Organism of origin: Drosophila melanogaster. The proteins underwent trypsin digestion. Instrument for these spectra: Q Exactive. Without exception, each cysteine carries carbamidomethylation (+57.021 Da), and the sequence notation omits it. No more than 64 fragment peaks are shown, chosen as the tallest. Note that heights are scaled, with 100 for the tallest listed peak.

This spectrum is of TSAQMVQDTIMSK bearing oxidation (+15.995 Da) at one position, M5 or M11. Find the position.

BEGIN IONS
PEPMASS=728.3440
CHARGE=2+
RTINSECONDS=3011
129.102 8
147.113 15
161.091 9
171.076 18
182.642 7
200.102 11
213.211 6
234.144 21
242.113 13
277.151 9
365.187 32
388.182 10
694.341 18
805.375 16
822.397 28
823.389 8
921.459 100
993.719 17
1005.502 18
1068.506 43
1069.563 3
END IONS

The residue carrying it is M5: TSAQM(ox)VQDTIMSK. ion(s): y3+ at 365.187, y7+ at 822.397 and y8+ at 921.459 | fits: M5 | does not fit: M11.

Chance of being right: 0.99
Fragment annotation: y1-H2O+ (129.102); y1+ (147.113); a2+ (161.091); b2-H2O+ (171.076); AQ internal (200.102); y2+ (234.144); b3-H2O+ (242.113); y3+ (365.187); b4+ (388.182); y6+ (694.341); y7-NH3+ (805.375); y7+ (822.397); y8+ (921.459); y9+ (1068.506)